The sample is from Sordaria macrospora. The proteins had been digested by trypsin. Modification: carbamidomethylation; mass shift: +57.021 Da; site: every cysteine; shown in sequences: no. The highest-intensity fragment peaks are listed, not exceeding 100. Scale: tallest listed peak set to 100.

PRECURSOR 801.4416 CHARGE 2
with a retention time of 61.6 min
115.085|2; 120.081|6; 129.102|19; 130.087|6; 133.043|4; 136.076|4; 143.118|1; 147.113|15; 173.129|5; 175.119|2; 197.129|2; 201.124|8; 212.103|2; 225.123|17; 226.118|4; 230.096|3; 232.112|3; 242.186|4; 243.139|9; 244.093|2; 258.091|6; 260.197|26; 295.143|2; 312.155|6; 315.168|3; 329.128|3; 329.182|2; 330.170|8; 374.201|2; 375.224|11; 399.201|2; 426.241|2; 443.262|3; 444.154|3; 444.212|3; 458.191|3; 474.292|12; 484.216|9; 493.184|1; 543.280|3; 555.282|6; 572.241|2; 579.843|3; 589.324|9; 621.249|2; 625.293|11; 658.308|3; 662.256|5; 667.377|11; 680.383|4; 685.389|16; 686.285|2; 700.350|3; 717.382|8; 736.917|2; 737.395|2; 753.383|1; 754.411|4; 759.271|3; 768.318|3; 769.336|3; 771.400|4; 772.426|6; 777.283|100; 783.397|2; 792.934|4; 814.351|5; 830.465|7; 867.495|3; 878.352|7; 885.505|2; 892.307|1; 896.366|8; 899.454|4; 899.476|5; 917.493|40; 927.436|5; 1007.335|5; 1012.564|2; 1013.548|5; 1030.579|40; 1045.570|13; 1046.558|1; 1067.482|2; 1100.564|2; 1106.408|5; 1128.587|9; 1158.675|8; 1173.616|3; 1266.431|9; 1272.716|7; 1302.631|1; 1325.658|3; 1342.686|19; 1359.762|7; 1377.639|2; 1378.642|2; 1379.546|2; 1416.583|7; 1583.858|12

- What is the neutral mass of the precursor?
  1600.869 Da, i.e. (m/z − 1.00728) × 2.

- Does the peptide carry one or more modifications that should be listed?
  Yes; acetylation on the N-terminus.

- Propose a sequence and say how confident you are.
  - (+42.01)-SLSNKLSIQDVDLK	99%

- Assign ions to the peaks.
  m/z 147.113: y1
m/z 260.197: y2
m/z 375.224: y3
m/z 474.292: y4
m/z 589.324: y5
m/z 717.382: y6
m/z 830.465: y7
m/z 917.493: y8
m/z 1030.579: y9
m/z 1158.675: y10
m/z 579.843: y10^2
m/z 1272.716: y11
m/z 1359.762: y12
m/z 680.383: y12^2
m/z 736.917: y13^2
m/z 330.170: b3
m/z 444.212: b4
m/z 685.389: b6
m/z 772.426: b7
m/z 885.505: b8
m/z 443.262: b8^2
m/z 1013.548: b9
m/z 1128.587: b10
m/z 1342.686: b12
m/z 129.102: y1-H2O
m/z 130.087: y1-NH3
m/z 242.186: y2-H2O
m/z 700.350: y6-NH3
m/z 899.476: y8-H2O
m/z 1012.564: y9-H2O
m/z 225.123: b2-H2O
m/z 312.155: b3-H2O
m/z 555.282: b5-NH3
m/z 667.377: b6-H2O
m/z 754.411: b7-H2O
m/z 867.495: b8-H2O
m/z 1325.658: b12-NH3
m/z 792.934: p-NH3^2
m/z 173.129: internal LS-CO
m/z 201.124: internal LS
m/z 244.093: internal QD
m/z 315.168: internal LSN
m/z 329.182: internal SIQ
m/z 458.191: internal QDVD

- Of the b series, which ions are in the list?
  b3, b4, b6, b7, b8, b9, b10 and b12.

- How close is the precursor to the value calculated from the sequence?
  We calculate m/z 801.4409, so the error is +0.9 ppm.